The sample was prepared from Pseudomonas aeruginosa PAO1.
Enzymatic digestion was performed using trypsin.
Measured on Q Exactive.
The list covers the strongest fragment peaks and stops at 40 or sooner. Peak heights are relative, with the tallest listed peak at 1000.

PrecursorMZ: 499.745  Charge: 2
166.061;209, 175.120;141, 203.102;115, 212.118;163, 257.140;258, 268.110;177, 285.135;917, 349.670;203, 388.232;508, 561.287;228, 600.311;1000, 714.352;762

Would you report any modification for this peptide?
No, none.

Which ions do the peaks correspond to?
175.120: y1 +R, 388.232: y3 +NV, 600.311: y5 +PD, 714.352: y6 +N, 285.135: b2 +FH, 257.140: a2

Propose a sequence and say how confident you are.
FHNPDNVR (confident)

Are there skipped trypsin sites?
Missed cleavages: none.

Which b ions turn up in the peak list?
b2.

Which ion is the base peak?
mz=600.311; ion=y5; description=the last 5 residues (PDNVR), charge 1+

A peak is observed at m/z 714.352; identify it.
The identity of the m/z 714.352 peak is y6: the last 6 residues (NPDNVR), charge 1+.